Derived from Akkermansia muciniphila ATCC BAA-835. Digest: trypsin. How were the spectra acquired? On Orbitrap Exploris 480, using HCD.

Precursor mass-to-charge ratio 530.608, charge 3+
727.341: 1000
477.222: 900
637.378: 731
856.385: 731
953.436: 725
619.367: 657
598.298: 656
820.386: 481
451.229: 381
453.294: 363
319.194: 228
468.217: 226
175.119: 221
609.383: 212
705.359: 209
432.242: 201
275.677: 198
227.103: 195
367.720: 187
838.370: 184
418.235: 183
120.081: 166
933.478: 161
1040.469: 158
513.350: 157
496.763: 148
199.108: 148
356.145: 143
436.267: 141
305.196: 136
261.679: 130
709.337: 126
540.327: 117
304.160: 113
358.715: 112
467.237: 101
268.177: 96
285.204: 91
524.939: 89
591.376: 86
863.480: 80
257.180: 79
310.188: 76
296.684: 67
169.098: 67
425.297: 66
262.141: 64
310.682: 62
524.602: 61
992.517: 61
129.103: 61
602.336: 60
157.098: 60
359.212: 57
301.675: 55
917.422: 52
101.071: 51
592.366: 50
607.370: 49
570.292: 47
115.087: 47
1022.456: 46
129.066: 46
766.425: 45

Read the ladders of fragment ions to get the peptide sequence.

A neutral mass of 1588.802 Da follows from the precursor at m/z 530.608 with charge 3+.

y ladder, starting at 19.018 for water plus a proton, read from the C-terminus:
y1 175.119: +156.101 = R
y2 304.160: +129.041 = E
y3 451.229: +147.069 = F
y4 598.298: +147.069 = F
y5 727.341: +129.043 = E
y6 856.385: +129.044 = E
y7 953.436: +97.051 = P
y8 1040.469: +87.033 = S
From the last y ion to the intact peptide (MH+): 549.34 = a gap, left open

b ions: N-terminus first, starting mass one proton (1.007):
b2 285.204: +284.197 = a gap, perhaps K + R
b4 453.294: +168.090 = a gap, perhaps A + P
b6 637.378: +184.084 = a gap, perhaps P + S
b8 863.480: +226.102 = a gap, perhaps E + P
b9 992.517: +129.037 = E

Across the two ladders, b 453.294 to the complement of y 1040.469: 97.05 = P

These singly charged ions give only part of the sequence: [gap 284.197][gap 168.090]PSPEEFFER.

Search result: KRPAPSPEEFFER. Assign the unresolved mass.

KR accounts for the 284.197 gap (calc. 284.196).
PA accounts for the 168.090 gap (calc. 168.090).
Whole peptide: calculated 1588.800 Da, measured 1588.802.

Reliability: 0.99
Assignments: 120.081 (imm F), 169.098 (internal PA), 175.119 (y1), 199.108 (internal PE-CO), 227.103 (internal PE), 268.177 (b2-NH3), 275.677 (b5^2+), 285.204 (b2), 304.160 (y2), 310.188 (b6-H2O^2+), 310.682 (b6-NH3^2+), 319.194 (b6^2+), 356.145 (internal PEE), 358.715 (b7-H2O^2+), 367.720 (b7^2+), 425.297 (a4), 432.242 (b8^2+), 436.267 (b4-NH3), 451.229 (y3), 453.294 (b4), 468.217 (y7-H2O^2+), 477.222 (y7^2+), 496.763 (b9^2+), 524.602 (p-H2O^3+), 524.939 (p-H2O^3+ 13C), 570.292 (b10^2+), 598.298 (y4), 609.383 (a6), 619.367 (b6-H2O), 637.378 (b6), 709.337 (y5-H2O), 727.341 (y5), 838.370 (y6-H2O), 856.385 (y6), 863.480 (b8), 953.436 (y7), 992.517 (b9), 1022.456 (y8-H2O), 1040.469 (y8)